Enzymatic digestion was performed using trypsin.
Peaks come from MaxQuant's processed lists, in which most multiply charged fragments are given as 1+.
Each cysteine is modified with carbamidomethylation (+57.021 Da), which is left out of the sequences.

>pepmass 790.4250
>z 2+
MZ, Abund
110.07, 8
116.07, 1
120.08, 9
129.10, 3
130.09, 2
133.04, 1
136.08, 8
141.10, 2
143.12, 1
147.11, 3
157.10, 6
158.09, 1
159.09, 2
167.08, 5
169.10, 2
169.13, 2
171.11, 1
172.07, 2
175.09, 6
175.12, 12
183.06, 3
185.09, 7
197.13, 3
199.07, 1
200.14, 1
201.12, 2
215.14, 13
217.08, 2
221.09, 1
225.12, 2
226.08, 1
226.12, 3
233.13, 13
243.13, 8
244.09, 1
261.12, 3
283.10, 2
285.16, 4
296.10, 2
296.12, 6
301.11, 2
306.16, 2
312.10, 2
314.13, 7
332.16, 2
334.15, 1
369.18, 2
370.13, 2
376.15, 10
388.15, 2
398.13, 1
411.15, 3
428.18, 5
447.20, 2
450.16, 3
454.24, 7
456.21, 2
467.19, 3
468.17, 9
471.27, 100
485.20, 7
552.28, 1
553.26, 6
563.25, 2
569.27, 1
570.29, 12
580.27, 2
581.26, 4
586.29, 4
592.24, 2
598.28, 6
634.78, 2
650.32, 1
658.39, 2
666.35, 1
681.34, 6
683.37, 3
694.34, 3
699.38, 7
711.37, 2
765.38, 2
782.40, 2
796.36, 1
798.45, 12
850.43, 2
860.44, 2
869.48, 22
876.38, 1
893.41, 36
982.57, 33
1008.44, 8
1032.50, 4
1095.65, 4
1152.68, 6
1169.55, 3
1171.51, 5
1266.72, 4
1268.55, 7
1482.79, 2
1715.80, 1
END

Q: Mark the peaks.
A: int(GI-28) at 143.12, a2 at 157.10, y1-17 at 158.09, b2-18 at 167.08, int(GI) at 171.11, int(NG) at 172.07, y1 at 175.12, b2 at 185.09, int(SE-18) at 199.07, int(SE) at 217.08, int(EN-18) at 226.08, int(PQ) at 226.12, int(EN) at 244.09, int(ENG-18) at 283.10, int(NGI) at 285.16, b3-18 at 296.12, int(ENG) at 301.11, b3 at 314.13, int(SENG) at 388.15, b4-17 at 411.15, b4 at 428.18, y4-17 at 454.24, b5-18 at 467.19, b5-17 at 468.17, y4 at 471.27, b5 at 485.20, y5-17 at 569.27, a6 at 570.29, b6-18 at 580.27, b6-17 at 581.26, y5 at 586.29, b6 at 598.28, a7 at 683.37, b7-17 at 694.34, y6 at 699.38, b7 at 711.37, b8-17 at 765.38, b8 at 782.40, y7 at 798.45, y8 at 869.48, y9 at 982.57, y10 at 1095.65, y11 at 1152.68, y12 at 1266.72, y14 at 1482.79

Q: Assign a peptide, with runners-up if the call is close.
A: PSENGILAVIDPQAR (0.99)

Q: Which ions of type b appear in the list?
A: b2, b3, b4, b5, b6, b7 and b8.

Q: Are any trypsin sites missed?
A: Missed cleavages: none.

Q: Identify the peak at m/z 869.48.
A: The ion at m/z 869.48 is y8, corresponding to the last 8 residues (AVIDPQAR), charge 1+.